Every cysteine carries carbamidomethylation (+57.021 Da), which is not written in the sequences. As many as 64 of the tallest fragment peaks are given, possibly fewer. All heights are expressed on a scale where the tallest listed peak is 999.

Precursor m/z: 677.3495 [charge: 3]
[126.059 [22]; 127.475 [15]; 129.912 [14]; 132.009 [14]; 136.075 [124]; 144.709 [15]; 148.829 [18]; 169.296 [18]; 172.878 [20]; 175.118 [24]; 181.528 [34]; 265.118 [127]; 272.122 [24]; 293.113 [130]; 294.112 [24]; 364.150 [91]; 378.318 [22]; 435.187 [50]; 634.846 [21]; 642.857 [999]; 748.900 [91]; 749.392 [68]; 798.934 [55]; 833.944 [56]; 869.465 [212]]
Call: YEAAVPDPREPGEFALLR - 90%
Elemental formula: C92H140N24O28
Theoretical neutral mass: 2029.0269 Da
Error: -0.1 ppm
Explained intensity: 84%
Backbone bonds with an ion: 6 of 17
Protein: Beta-1,4-glucuronyltransferase 1 (B4GAT1, O43505)
Species: Homo sapiens
Labelled peaks: Imm-Y = 136.075, y1 = 175.118, a2 = 265.118, EAA internal = 272.122, b2 = 293.113, b3 = 364.150, b4 = 435.187, y11²⁺ = 642.857, y13²⁺ = 748.900, y15²⁺ = 833.944, y16²⁺ = 869.465

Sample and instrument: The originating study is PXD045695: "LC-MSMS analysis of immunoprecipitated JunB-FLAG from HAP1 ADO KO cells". The biological source of the sample is Homo sapiens. Sample details: strain: HAP1; material: cells; genotype: ADO knockout, transfected with JUNB-FLAG plasmid; health: chronic myelogenous leukemia derived cell line; treatment: non-targeting control siRNA; dose: 25 nM siRNA; medium: IMDM; extract: JUNB-FLAG immunoprecipitation (Flag-Trap), Arg-C digest. The peptide ions were fragmented by HCD; the mass spectrometer was Orbitrap Eclipse.